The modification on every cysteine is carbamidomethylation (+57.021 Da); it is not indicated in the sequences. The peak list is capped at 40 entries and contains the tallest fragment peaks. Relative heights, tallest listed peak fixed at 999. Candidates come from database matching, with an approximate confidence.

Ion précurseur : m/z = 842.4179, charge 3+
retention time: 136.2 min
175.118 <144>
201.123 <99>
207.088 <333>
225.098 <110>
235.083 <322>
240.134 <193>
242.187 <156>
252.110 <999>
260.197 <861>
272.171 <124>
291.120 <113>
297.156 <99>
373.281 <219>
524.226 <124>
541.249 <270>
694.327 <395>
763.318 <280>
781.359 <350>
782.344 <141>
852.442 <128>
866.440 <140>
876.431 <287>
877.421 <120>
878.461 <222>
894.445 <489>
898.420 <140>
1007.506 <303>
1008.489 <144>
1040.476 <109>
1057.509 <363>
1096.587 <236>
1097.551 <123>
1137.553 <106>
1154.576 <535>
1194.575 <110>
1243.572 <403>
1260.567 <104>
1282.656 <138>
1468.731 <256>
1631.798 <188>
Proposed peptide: HNGTGGK[Acetyl]SIYGEKFEDENFILK (fairly confident); else [Acetyl]-HNGTGGKSIYGEKFEDENFILK (doubtful)
Modifications: acetylation on K7 | Cleavages seen: 12 of 21 | Stretches of unproven order: H1-N2, G3-G6, G11-E12, D16-F19, L21-K22
Interpreted peaks for the first candidate: 252.110 (b2), 260.197 (y2), 1154.576 (y9), 894.445 (b9), 1243.572 (b12), 694.327 (b7), 1057.509 (b10), 781.359 (b8), 235.083 (b2-NH3), 1007.506 (y8), 876.431 (b9-H2O), 1468.731 (y12), 878.461 (y7), 373.281 (y3), 1631.798 (y13), 242.187 (y2-H2O), 524.226 (b6), 877.421 (b9-NH3), 291.120 (b3-H2O), 225.098 (b5-H2O 2+), 1040.476 (b10-NH3), 201.123 (SI internal)

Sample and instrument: Organism: Homo sapiens. Sample details: material: cell line; strain: OVCAR5. Proteins were proteolysed with trypsin. Method used for fragmentation: HCD.